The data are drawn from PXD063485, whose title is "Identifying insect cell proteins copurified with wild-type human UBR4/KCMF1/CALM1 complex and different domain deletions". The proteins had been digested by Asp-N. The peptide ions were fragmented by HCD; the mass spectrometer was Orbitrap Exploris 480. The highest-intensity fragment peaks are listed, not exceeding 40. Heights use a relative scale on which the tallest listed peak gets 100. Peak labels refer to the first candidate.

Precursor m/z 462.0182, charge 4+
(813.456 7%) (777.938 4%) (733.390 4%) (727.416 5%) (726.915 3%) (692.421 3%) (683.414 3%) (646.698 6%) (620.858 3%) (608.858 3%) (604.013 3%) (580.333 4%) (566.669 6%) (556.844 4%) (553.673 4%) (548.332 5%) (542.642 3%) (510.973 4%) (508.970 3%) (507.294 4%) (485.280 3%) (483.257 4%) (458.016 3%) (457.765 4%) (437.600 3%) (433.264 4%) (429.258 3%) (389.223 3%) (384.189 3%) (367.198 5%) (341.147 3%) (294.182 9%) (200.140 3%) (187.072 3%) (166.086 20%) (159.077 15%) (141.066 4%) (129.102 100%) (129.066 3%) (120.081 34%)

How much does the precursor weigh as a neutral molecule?
By the relation M = (m/z − 1.00728) × 4, M is 1844.044 Da.

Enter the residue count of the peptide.
It contains 16 residues.

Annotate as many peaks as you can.
imm(F) at 120.081, y1 at 166.086, a2 at 159.077, y2 at 294.182, y6++ at 367.198, b10-NH3++ at 548.332, b13++ iso1 at 727.416, y14+++ at 553.673, precursor-NH3++++ at 457.765, y4 at 507.294, y15++++ at 433.264, y13+++ at 510.973, y6 at 733.390, b10++ at 556.844, b5-H2O at 483.257, int(NPE) at 341.147, b4-H2O at 384.189, precursor-NH3++++ iso1 at 458.016, b2 at 187.072, int(AK) at 200.140, b13++ at 726.915, y10++ at 608.858

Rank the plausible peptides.
DAKSVKIKKNPENVKF
Certainty: 0.99